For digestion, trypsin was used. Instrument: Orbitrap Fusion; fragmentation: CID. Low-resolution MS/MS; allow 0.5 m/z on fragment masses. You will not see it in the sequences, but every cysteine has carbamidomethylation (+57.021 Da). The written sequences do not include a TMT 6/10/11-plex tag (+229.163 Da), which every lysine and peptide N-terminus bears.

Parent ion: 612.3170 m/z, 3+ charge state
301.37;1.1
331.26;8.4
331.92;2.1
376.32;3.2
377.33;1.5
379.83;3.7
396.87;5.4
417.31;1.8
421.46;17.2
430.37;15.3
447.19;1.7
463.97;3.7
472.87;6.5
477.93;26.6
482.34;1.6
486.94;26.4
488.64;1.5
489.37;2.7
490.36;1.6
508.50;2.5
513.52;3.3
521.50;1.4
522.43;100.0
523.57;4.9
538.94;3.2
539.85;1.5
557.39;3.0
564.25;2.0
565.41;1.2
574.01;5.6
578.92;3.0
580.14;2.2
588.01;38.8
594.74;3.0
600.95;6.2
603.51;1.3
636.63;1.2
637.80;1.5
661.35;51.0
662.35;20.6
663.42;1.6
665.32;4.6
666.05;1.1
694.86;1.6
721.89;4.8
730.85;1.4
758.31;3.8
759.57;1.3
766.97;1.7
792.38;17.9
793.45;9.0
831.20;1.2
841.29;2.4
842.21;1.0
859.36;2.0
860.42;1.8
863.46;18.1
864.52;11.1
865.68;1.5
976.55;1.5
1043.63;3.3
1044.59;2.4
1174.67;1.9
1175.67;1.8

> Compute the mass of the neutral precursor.
A neutral mass of 1833.929 Da follows from (m/z − 1.00728) × 3.

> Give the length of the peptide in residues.
Its length is 13 residues.

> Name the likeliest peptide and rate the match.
{"HDFETLAMPFIER": 0.99}

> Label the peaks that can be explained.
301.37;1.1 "none"
331.26;8.4 "y5(2+)"
331.92;2.1 "none"
376.32;3.2 "none"
377.33;1.5 "none"
379.83;3.7 "b4(2+)"
396.87;5.4 "y6(2+)"
417.31;1.8 "none"
421.46;17.2 "b5-H2O(2+)"
430.37;15.3 "b5(2+)"
447.19;1.7 "none"
463.97;3.7 "none"
472.87;6.5 "none"
477.93;26.6 "b6-H2O(2+)"
482.34;1.6 "none"
486.94;26.4 "b6(2+)"
488.64;1.5 "none"
489.37;2.7 "none"
490.36;1.6 "none"
508.50;2.5 "none"
513.52;3.3 "none"
521.50;1.4 "none"
522.43;100.0 "b7(2+)"
523.57;4.9 "none"
538.94;3.2 "none"
539.85;1.5 "none"
557.39;3.0 "none"
564.25;2.0 "none"
565.41;1.2 "none"
574.01;5.6 "none"
578.92;3.0 "b8-H2O(2+)"
580.14;2.2 "none"
588.01;38.8 "b8(2+)"
594.74;3.0 "none"
600.95;6.2 "none"
603.51;1.3 "none"
636.63;1.2 "none"
637.80;1.5 "none"
661.35;51.0 "y5"
662.35;20.6 "y5+i"
663.42;1.6 "none"
665.32;4.6 "none"
666.05;1.1 "none"
694.86;1.6 "none"
721.89;4.8 "none"
730.85;1.4 "none"
758.31;3.8 "b4"
759.57;1.3 "none"
766.97;1.7 "none"
792.38;17.9 "y6"
793.45;9.0 "y6+i"
831.20;1.2 "none"
841.29;2.4 "b5-H2O"
842.21;1.0 "b5-H2O+i"
859.36;2.0 "b5"
860.42;1.8 "none"
863.46;18.1 "y7"
864.52;11.1 "y7+i"
865.68;1.5 "none"
976.55;1.5 "y8"
1043.63;3.3 "b7"
1044.59;2.4 "b7+i"
1174.67;1.9 "none"
1175.67;1.8 "none"